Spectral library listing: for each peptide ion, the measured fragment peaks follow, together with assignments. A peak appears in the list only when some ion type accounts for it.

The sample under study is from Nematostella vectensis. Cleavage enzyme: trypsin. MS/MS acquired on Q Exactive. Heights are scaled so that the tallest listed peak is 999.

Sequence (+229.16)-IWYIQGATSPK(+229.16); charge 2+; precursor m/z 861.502
101.071 : 16 <immonium Q> / 136.075 : 69 <immonium Y> / 159.091 : 24 <immonium W> / 230.169 : 999 <intact tag> / 257.122 : 16 <internal QGA> / 315.257 : 237 <a1+> / 322.154 : 39 <internal WY-CO> / 343.252 : 511 <b1+> / 350.149 : 26 <internal WY> / 376.274 : 252 <y1+> /
473.326 : 631 <y2+> / 529.330 : 287 <b2+> / 542.347 : 17 <y3-H2O+> / 560.357 : 152 <y3+> / 661.406 : 111 <y4+> / 664.403 : 72 <a3+> / 692.393 : 343 <b3+> / 732.443 : 60 <y5+> / 771.455 : 17 <y6-H2O+> / 777.483 : 45 <a4+> /
789.462 : 268 <y6+> / 805.477 : 226 <b4+> / 852.490 : 24 <parent-H2O++> / 900.494 : 79 <y7-NH3+> / 905.539 : 31 <a5+> / 917.521 : 178 <y7+> / 933.536 : 127 <b5+> / 990.554 : 71 <b6+> / 1030.602 : 136 <y8+> / 1033.592 : 26 <a7+> /
1061.594 : 66 <b7+> / 1162.642 : 74 <b8+> / 1193.667 : 89 <y9+> / 1231.665 : 39 <b9-H2O+> / 1249.668 : 50 <b9+> / 1379.746 : 133 <y10+>
Reliability: almost certain, 99%

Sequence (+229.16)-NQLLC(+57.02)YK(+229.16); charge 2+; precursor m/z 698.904
101.071 : 16 <immonium Q> / 133.043 : 45 <immonium C(cam)> / 136.075 : 120 <immonium Y> / 230.169 : 999 <intact tag> / 316.217 : 84 <a1+> / 344.212 : 286 <b1+> / 376.274 : 388 <y1+> / 444.276 : 92 <a2+> / 472.270 : 340 <b2+> / 539.337 : 185 <y2+> /
557.357 : 81 <a3+> / 585.354 : 313 <b3+> / 681.412 : 18 <b4-NH3+> / 690.390 : 244 <parent-NH3++> / 812.450 : 244 <y4+> / 830.476 : 44 <a5+> / 858.466 : 151 <b5+> / 925.535 : 147 <y5+> / 993.540 : 22 <a6+> / 1021.538 : 50 <b6+> /
1036.569 : 34 <y6-NH3+> / 1053.595 : 93 <y6+>
Reliability: highly likely, 90%

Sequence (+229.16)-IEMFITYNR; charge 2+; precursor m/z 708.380
102.055 : 33 <immonium E> / 112.087 : 69 <immonium R-NH3> / 120.080 : 160 <immonium F> / 136.075 : 192 <immonium Y> / 158.092 : 63 <y1-NH3+> / 175.118 : 316 <y1+> / 230.169 : 999 <intact tag> / 272.134 : 64 <y2-NH3+> / 289.160 : 20 <y2+> / 315.257 : 134 <a1+> /
343.252 : 131 <b1+> / 435.196 : 21 <y3-NH3+> / 444.300 : 85 <a2+> / 472.293 : 79 <b2+> / 553.271 : 44 <y4+> / 603.334 : 131 <b3+> / 666.351 : 32 <y5+> / 699.864 : 33 <parent-NH3++> / 722.407 : 25 <a4+> / 750.401 : 181 <b4+> /
813.415 : 19 <y6+> / 863.485 : 92 <b5+> / 944.460 : 109 <y7+> / 946.517 : 51 <b6-H2O+> / 964.528 : 70 <b6+> / 1073.504 : 122 <y8+>
Reliability: almost certain, 99%

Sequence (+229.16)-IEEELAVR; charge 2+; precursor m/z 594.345
102.055 : 91 <immonium E> / 112.087 : 69 <immonium R-NH3> / 157.108 : 30 <y1-H2O+> / 158.092 : 185 <y1-NH3+> / 171.112 : 62 <internal AV> / 175.118 : 999 <y1+> / 230.169 : 728 <intact tag> / 231.096 : 11 <internal EE-CO> / 241.081 : 23 <internal EE-H2O> / 243.133 : 21 <internal EL> /
257.160 : 147 <y2-NH3+> / 259.091 : 38 <internal EE> / 274.186 : 57 <y2+> / 284.196 : 11 <internal LAV> / 314.169 : 16 <internal ELA> / 315.258 : 165 <a1+> / 328.197 : 89 <y3-NH3+> / 343.253 : 178 <b1+> / 345.223 : 38 <y3+> / 370.123 : 14 <internal EEE-H2O> /
388.134 : 35 <internal EEE> / 441.280 : 18 <y4-NH3+> / 444.300 : 45 <a2+> / 458.307 : 259 <y4+> / 472.295 : 158 <b2+> / 501.218 : 13 <internal EEEL> / 573.340 : 47 <a3+> / 585.338 : 58 <parent-H2O++> / 587.349 : 155 <y5+> / 601.337 : 177 <b3+> /
698.382 : 16 <y6-H2O+> / 702.384 : 108 <a4+> / 716.391 : 152 <y6+> / 730.379 : 665 <b4+> / 815.468 : 65 <a5+> / 827.419 : 30 <y7-H2O+> / 843.462 : 457 <b5+> / 845.432 : 259 <y7+> / 886.504 : 32 <a6+> / 914.500 : 564 <b6+> /
985.573 : 24 <a7+> / 1013.568 : 81 <b7+>
Reliability: almost certain, 99%

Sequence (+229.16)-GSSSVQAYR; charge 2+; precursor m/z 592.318
101.071 : 250 <immonium Q> / 112.086 : 141 <immonium R-NH3> / 136.076 : 598 <immonium Y> / 157.107 : 53 <y1-H2O+> / 158.092 : 280 <y1-NH3+> / 175.118 : 999 <y1+> / 200.102 : 42 <internal QA> / 228.133 : 27 <internal VQ> / 230.170 : 526 <intact tag> / 235.107 : 77 <internal AY> /
259.195 : 63 <a1+> / 287.191 : 122 <b1+> / 321.155 : 332 <y2-NH3+> / 338.182 : 90 <y2+> / 346.227 : 53 <a2+> / 374.223 : 89 <b2+> / 392.192 : 118 <y3-NH3+> / 409.218 : 70 <y3+> / 433.260 : 31 <a3+> / 461.255 : 99 <b3+> /
520.250 : 51 <y4-NH3+> / 520.291 : 63 <a4+> / 530.276 : 158 <b4-H2O+> / 537.277 : 61 <y4+> / 548.286 : 523 <b4+> / 619.360 : 180 <a5+> / 629.345 : 66 <b5-H2O+> / 636.345 : 33 <y5+> / 647.354 : 518 <b5+> / 723.378 : 82 <y6+> /
747.416 : 103 <a6+> / 775.412 : 630 <b6+> / 810.408 : 102 <y7+> / 818.454 : 63 <a7+> / 828.437 : 20 <b7-H2O+> / 829.421 : 53 <b7-NH3+> / 846.449 : 511 <b7+> / 897.441 : 109 <y8+>
Reliability: almost certain, 99%